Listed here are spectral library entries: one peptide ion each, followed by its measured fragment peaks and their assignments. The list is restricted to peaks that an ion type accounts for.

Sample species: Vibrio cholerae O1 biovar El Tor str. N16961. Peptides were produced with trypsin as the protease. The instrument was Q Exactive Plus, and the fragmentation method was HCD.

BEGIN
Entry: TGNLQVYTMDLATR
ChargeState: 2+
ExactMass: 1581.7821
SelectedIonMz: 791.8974
mz	Height %	ion
101.071	7.3	Imm-Q
136.075	14.1	Imm-Y
159.076	8.0	b2
172.071	4.0	internal GN
175.118	18.5	y1
200.138	8.5	internal NL-CO
228.133	12.2	internal NL
242.148	7.7	internal LQ
273.118	52.1	b3
285.156	4.5	internal GNL
347.203	5.5	y3
358.207	12.0	a4
386.201	21.1	b4
460.286	21.9	y4
496.248	4.9	b5-H2O
497.233	17.7	b5-NH3
514.263	8.9	b5
575.312	9.4	y5
596.304	13.4	b6-NH3
613.328	5.5	b6
706.354	14.2	y6
807.400	35.4	y7
952.447	4.9	y8-H2O
970.462	100.0	y8
1069.529	78.1	y9
1179.568	4.9	y10-H2O
1180.561	13.2	y10-NH3
1197.588	51.0	y10
1310.672	8.2	y11
END
Match confidence: very strong, 99%